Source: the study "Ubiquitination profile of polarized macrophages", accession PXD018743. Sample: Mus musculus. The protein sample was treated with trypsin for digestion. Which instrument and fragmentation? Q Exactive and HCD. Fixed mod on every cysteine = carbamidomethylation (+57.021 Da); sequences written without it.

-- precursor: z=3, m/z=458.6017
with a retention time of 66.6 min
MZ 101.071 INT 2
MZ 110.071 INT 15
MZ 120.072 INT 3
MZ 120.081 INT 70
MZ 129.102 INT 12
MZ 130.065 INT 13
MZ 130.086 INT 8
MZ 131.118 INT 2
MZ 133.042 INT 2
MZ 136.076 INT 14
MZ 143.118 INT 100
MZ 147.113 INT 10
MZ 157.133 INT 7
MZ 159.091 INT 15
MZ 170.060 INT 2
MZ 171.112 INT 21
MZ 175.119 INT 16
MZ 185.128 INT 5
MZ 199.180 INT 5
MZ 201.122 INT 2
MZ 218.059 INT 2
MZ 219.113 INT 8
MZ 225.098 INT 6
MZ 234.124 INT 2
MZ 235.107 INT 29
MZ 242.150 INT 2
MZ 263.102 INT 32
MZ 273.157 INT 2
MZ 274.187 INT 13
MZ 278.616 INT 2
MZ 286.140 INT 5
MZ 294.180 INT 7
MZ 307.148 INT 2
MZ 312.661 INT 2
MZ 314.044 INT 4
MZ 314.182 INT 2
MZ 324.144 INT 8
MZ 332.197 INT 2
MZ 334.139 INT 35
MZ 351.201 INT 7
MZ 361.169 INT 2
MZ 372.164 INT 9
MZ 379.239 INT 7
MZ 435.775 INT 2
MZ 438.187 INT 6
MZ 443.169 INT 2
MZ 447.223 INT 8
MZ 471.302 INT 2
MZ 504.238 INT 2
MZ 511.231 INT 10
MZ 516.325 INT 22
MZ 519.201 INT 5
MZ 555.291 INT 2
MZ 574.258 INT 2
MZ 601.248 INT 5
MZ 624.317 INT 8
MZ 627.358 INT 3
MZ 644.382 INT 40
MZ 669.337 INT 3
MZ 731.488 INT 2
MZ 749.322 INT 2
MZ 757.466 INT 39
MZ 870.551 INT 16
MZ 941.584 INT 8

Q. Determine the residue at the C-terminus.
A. R (arginine).

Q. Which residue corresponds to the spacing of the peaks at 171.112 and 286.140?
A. Delta = 115.028; match: aspartate (D) (residue mass 115.027).

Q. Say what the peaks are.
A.
- 175.119: y1
- 274.187: y2
- 516.325: y3
- 644.382: y4
- 757.466: y5
- 379.239: y5++
- 870.551: y6
- 435.775: y6++
- 941.584: y7
- 471.302: y7++
- 171.112: b2
- 286.140: b3
- 504.238: b5
- 627.358: y4-NH3
- 314.182: y4-NH3++
- 143.118: a2
- 157.133: internal AL-CO
- 185.128: internal AL
- 219.113: internal FA
- 235.107: internal DF-CO
- 242.150: internal LQ
- 263.102: internal DF
- 332.197: internal FAL
- 334.139: internal DFA
- 447.223: internal LDFA
- 101.071: Imm-Q
- 120.081: Imm-F

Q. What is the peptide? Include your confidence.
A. GLDFALLQK[GG]VR
How sure: 99%

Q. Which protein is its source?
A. Protein Red (Ik, Q9Z1M8), residues 165 to 175.

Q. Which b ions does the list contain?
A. b2, b3 and b5.